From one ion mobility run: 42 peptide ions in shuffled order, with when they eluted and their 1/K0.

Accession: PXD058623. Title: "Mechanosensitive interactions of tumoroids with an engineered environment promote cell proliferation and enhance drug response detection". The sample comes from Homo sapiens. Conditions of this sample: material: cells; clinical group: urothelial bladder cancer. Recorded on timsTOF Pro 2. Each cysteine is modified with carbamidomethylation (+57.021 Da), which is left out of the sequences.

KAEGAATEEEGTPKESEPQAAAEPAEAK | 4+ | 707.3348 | 9.4 min | 0.859
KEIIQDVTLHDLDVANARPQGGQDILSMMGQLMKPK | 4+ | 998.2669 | 40.5 min | 1.123
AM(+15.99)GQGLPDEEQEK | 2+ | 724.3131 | 10.4 min | 0.937
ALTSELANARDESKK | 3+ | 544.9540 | 12.0 min | 0.800
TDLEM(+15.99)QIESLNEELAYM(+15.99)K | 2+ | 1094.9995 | 39.4 min | 1.195
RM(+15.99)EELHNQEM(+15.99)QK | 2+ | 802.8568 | 5.0 min | 0.964
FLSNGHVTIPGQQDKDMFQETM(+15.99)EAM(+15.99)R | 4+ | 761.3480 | 26.2 min | 0.842
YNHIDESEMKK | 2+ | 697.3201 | 7.7 min | 0.922
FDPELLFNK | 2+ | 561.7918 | 35.6 min | 0.844
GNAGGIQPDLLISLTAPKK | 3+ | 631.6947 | 35.1 min | 0.875
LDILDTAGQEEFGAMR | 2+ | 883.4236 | 35.5 min | 1.063
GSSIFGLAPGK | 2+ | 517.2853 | 28.9 min | 0.821
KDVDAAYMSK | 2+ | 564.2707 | 9.2 min | 0.848
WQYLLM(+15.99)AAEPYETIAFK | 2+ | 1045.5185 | 41.0 min | 1.186
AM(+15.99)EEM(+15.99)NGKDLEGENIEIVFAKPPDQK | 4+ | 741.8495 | 28.5 min | 0.940
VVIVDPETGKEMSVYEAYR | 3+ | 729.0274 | 30.3 min | 0.978
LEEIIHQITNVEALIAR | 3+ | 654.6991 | 40.6 min | 0.887
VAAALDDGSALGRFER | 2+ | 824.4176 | 25.4 min | 1.080
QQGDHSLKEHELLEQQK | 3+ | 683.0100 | 10.2 min | 0.874
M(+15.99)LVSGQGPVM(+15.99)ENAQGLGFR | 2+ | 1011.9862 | 27.1 min | 1.134
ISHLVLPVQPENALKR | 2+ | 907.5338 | 26.5 min | 1.108
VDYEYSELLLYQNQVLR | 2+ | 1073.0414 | 39.0 min | 1.209
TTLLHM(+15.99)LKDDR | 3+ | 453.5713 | 14.2 min | 0.779
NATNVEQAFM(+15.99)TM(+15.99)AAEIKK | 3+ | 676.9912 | 26.3 min | 0.891
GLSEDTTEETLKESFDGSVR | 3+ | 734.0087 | 28.7 min | 0.933
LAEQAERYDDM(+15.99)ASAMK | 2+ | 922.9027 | 10.8 min | 1.116
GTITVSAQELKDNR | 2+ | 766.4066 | 16.5 min | 1.048
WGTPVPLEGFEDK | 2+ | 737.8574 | 34.6 min | 0.976
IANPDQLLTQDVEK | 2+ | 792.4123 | 30.0 min | 1.027
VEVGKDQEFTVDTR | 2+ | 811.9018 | 17.0 min | 1.031
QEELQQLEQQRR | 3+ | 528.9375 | 14.9 min | 0.785
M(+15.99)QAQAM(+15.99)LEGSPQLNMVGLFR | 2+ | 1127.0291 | 37.7 min | 1.220
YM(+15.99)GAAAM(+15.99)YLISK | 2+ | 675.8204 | 23.3 min | 0.920
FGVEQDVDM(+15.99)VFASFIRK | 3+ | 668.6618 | 42.0 min | 0.883
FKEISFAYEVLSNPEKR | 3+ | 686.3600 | 32.0 min | 0.939
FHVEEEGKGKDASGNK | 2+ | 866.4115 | 6.1 min | 1.029
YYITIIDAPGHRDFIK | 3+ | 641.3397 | 30.2 min | 0.865
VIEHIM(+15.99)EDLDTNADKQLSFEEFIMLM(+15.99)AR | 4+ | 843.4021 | 38.8 min | 1.019
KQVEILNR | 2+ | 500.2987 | 11.0 min | 0.815
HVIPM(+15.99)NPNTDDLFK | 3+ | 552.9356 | 23.6 min | 0.835
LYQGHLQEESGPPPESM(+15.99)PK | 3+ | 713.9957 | 13.3 min | 0.834
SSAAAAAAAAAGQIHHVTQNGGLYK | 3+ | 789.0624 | 26.2 min | 0.992